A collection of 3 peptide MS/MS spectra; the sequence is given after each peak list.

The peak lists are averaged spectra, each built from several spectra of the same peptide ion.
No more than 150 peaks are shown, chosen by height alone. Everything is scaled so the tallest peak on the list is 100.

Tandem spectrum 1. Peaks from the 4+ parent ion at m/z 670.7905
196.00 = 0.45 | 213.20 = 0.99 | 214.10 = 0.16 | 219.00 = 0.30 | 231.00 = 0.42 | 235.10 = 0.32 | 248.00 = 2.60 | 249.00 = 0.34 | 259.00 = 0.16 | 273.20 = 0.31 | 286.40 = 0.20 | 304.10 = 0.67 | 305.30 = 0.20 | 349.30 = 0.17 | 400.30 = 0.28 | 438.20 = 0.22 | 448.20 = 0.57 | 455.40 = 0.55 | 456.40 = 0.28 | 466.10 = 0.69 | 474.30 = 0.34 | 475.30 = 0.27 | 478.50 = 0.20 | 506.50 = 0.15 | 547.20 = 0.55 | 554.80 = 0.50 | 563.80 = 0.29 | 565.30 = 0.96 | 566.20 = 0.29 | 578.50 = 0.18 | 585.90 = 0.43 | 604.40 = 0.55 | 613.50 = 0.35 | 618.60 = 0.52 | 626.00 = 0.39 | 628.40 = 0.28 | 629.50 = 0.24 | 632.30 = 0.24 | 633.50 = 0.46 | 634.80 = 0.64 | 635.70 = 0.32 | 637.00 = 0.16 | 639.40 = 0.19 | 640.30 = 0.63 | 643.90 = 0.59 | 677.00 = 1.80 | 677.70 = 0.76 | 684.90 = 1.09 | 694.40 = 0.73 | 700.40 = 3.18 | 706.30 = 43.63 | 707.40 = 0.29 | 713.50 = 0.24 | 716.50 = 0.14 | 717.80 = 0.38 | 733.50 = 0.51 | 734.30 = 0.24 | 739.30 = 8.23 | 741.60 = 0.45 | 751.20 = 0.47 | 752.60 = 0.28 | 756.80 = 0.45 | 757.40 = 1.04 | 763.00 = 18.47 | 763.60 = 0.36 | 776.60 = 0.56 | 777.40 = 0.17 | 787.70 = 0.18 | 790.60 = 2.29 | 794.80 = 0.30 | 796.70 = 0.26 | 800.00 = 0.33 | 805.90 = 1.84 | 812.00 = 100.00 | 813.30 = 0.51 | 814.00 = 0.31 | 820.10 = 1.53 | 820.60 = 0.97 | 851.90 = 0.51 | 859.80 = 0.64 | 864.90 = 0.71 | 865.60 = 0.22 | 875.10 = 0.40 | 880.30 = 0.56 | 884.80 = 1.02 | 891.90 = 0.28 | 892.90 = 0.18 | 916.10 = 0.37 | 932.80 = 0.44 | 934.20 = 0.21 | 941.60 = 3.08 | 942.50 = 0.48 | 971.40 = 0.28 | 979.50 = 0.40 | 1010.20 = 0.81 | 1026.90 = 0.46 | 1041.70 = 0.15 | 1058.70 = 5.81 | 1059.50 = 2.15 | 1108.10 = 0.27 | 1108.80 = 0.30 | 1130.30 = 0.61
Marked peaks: 941.60 = y(15)^2, 1058.70 = y(17)^2 +PH, 706.30 = y(17)^3, 739.30 = y(18)^3 +V, 763.00 = y(19)^3 +A, 812.00 = y(20)^3 +F, 248.00 = b(2) +SC(+57.02)
Candidates, best first:
- SC(+57.02)FAVPHNESSEQVEVEM(+15.99)EYHR (confidence 90%)
Modifications: carbamidomethylation on C2 and oxidation on M18
Taxon: Schizosaccharomyces pombe

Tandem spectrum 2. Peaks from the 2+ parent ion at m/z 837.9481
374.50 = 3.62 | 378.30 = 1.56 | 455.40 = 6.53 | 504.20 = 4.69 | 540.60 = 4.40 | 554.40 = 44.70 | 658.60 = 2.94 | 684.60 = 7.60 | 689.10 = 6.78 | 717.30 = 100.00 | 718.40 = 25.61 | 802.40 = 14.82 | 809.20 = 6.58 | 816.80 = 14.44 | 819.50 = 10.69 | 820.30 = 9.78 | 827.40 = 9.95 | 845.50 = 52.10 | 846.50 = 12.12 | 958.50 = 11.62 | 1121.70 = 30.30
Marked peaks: 504.20 = y(4), 845.50 = y(7) +PPF, 958.50 = y(8) +I, 1121.70 = y(9) +Y, 684.60 = y(11)^2 +FV, 455.40 = b(4), 554.40 = b(5) +V, 717.30 = b(6) +Y, 827.40 = y(7)-18, 802.40 = a(7), 718.40 = b(6) iso1, 846.50 = y(7) iso1
Candidates, best first:
- Q(-17.03)PVFVYIPPFSELR (confidence 90%)
Modifications: cyclisation to pyroglutamate on Q1
Taxon: Schizosaccharomyces pombe

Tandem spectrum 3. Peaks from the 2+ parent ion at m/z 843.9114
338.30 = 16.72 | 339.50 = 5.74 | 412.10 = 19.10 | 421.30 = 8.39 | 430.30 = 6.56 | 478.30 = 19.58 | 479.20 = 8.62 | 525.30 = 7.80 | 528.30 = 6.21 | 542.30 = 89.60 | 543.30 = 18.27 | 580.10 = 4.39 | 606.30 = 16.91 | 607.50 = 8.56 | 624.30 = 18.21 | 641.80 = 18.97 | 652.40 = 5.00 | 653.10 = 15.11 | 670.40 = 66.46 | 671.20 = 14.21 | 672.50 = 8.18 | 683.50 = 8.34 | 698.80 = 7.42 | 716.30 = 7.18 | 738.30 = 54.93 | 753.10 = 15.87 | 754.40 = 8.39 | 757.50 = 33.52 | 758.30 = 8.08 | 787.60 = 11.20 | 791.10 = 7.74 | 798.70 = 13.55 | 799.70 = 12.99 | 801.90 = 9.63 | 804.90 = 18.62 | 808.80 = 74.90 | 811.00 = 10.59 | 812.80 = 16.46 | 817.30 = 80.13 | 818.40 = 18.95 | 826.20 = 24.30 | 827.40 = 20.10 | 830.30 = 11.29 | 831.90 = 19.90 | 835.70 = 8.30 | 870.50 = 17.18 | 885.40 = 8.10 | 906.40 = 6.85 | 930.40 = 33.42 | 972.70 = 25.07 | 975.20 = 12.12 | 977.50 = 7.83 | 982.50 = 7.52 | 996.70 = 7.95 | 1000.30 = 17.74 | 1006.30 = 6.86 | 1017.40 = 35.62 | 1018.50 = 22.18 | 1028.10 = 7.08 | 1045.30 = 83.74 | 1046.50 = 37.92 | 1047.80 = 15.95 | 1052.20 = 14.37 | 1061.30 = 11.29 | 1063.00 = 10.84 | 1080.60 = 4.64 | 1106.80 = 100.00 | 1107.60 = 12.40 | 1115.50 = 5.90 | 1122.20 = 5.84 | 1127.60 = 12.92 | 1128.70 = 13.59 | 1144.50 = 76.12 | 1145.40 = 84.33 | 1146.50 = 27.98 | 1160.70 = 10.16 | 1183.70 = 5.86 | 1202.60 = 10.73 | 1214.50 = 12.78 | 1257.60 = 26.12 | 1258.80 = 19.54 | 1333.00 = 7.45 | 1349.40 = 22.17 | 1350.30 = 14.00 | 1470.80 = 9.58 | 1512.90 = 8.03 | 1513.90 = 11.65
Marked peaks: 338.30 = y(2) +YR, 542.30 = y(4) +GM(+15.99), 670.40 = y(5) +Q, 817.30 = y(6) +F, 930.40 = y(7) +L, 1045.30 = y(8) +D, 1144.50 = y(9) +V, 1257.60 = y(10) +I, 430.30 = b(4), 757.50 = b(7) +IVD, 870.50 = b(8) +L, 1017.40 = b(9) +F, 1145.40 = b(10) +Q, 1202.60 = b(11) +G, 1349.40 = b(12) +M(+15.99), 652.40 = y(5)-18, 412.10 = b(4)-18, 624.30 = b(6)-18, 1127.60 = b(10)-18 or y(9)-17, 818.40 = y(6) iso1, 1018.50 = b(9) iso1, 1046.50 = y(8) iso1, 1146.50 = b(10) iso1, 1350.30 = b(12) iso1
Candidates, best first:
- NDSLIVDLFQGM(+15.99)YR (confidence 99%)
Modifications: oxidation on M12
Taxon: Schizosaccharomyces pombe

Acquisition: The analysed material came from Schizosaccharomyces pombe. These are CID spectra. Low-resolution MS/MS; allow 0.5 m/z on fragment masses.